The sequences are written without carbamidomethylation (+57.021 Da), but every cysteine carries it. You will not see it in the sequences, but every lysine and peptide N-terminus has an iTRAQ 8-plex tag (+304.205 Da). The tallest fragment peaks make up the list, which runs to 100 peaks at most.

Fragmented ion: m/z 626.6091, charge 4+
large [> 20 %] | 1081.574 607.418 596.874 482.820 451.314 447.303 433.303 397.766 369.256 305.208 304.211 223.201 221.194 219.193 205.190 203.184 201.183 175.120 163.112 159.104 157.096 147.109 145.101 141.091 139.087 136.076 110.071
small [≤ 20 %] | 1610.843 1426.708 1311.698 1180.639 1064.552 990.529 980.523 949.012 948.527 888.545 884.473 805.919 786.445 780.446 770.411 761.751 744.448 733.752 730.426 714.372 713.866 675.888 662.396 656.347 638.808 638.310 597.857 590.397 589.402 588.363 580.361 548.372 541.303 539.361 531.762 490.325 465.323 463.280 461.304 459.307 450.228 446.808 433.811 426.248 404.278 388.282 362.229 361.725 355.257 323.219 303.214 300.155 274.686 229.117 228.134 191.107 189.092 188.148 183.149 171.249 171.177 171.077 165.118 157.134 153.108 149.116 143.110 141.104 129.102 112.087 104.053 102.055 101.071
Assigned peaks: 175.12 y1 +R; 607.42 y2 +K; 304.21 y2(2+); 361.73 y3(2+) +D; 426.25 y4(2+) +E; 980.52 y5 +E; 1081.57 y6 +T; 541.30 y6(2+); 1180.64 y7 +V; 1311.70 y8 +M; 656.35 y8(2+); 1426.71 y9 +N(+0.98); 713.87 y9(2+); 770.41 y10(2+) +I; 1610.84 y11 +A; 805.92 y11(2+); 369.26 b1(2+) +K; 397.77 b2(2+) +G; 447.30 b3(2+) +V; 482.82 b4(2+) +A; 539.36 b5(2+) +I; 596.87 b6(2+) +N(+0.98); 662.40 b7(2+) +M; 949.01 b12(2+); 590.40 y2-NH3; 1064.55 y6-NH3; 588.36 b6-NH3(2+); 228.13 int GVA; 300.16 int AIN(+0.98); 102.06 Imm-E; 104.05 Imm-M; 112.09 Imm-R-NH3; 714.37 y9(2+) iso1
Best match: KGVAIN(+0.98)MVTEEDKR (prob. 99%)
Calculated monoisotopic mass: 2502.4244 Da | Precursor mass error: -6.8 ppm | Bonds covered: 13 of 13 | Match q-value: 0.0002 | Measured neutral mass: 2502.407 Da | Order not shown by the fragments: none

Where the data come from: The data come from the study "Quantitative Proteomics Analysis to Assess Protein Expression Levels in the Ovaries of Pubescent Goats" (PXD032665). The sample was sourced from Capra hircus. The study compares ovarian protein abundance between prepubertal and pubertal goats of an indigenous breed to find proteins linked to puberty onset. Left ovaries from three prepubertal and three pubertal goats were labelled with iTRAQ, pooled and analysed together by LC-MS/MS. Recorded for this sample: strain: Anhui white goat; material: ovary; itraq mix: prepubertal and pubertal ovaries. Protein digestion was performed with trypsin. Analysis was carried out on Q Exactive HF.